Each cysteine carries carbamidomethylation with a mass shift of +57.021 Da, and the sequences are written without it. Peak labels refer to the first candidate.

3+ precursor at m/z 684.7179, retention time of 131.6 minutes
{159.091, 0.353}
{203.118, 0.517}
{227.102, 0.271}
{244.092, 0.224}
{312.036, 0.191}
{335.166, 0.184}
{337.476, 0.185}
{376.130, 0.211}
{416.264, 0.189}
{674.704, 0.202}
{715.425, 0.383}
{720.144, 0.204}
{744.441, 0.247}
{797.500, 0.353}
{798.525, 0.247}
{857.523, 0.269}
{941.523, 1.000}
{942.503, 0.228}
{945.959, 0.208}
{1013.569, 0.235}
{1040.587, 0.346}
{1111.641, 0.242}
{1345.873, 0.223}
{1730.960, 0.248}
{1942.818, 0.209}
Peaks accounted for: 416.264 y3, 715.425 y5, 941.523 y7, 797.500 b7, 1040.587 b9, 1111.641 b10, 159.091 W immonium
Candidate: FLRPVALQDAPEWLLQR
Chance of being right: 90%
PTMs: none
Molecular formula: C96H150N26O24
Mass error: +0.1 ppm
Explained intensity: 40%
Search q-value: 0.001
From protein: 2-ketoglutarate semialdehyde dehydrogenase / NADP-dependent aldehyde dehydrogenase (aldH, Q1LD21)
Residues: 478-494
Observed mass: 2051.132 Da
Order not shown by the fragments: F1-L7, Q8-D9, P11-E12, W13-L14, L15-R17

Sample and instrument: Taxon: Cupriavidus metallidurans CH34. Sample details: medium: Tris-buffered mineral salt medium with sodium gluconate. Peptides were produced with trypsin as the protease. Note that the data were acquired on Orbitrap Exploris 480 with HCD fragmentation.